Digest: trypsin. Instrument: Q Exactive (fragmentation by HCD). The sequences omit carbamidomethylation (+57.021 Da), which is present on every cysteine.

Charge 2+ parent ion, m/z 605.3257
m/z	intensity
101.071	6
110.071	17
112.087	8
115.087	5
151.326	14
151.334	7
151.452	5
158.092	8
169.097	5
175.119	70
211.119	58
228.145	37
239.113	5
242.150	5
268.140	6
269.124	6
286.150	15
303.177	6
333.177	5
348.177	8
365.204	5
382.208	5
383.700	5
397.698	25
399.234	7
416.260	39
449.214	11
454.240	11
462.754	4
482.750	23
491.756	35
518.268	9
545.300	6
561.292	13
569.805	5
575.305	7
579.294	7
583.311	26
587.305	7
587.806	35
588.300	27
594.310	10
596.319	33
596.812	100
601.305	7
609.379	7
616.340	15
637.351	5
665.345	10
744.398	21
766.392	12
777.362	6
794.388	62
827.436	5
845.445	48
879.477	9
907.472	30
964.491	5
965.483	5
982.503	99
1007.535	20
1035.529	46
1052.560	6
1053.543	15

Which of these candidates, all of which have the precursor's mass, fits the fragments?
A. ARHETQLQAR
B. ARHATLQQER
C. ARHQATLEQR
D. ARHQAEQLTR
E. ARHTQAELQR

(E)

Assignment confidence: 99%
Annotated peaks:
101.071	imm(Q)
110.071	imm(H)
112.087	imm(R-NH3)
158.092	y1-NH3
175.119	y1
211.119	b2-NH3
228.145	b2
239.113	internal HT
242.150	internal LQ
286.150	y2-NH3
303.177	y2
333.177	b6^2+
348.177	b3-NH3
365.204	b3
397.698	b7^2+
399.234	y3-NH3
416.260	y3
454.240	b8^2+
482.750	y8-H2O^2+
491.756	y8^2+
518.268	b9^2+
545.300	y4
561.292	y9-NH3^2+
569.805	y9^2+
594.310	b5
596.319	prec-H2O^2+
596.812	prec-NH3^2+
616.340	y5
637.351	a6
665.345	b6
744.398	y6
766.392	a7
777.362	b7-NH3
794.388	b7
827.436	y7-H2O
845.445	y7
879.477	a8
907.472	b8
964.491	y8-H2O
965.483	y8-NH3
982.503	y8
1007.535	a9
1035.529	b9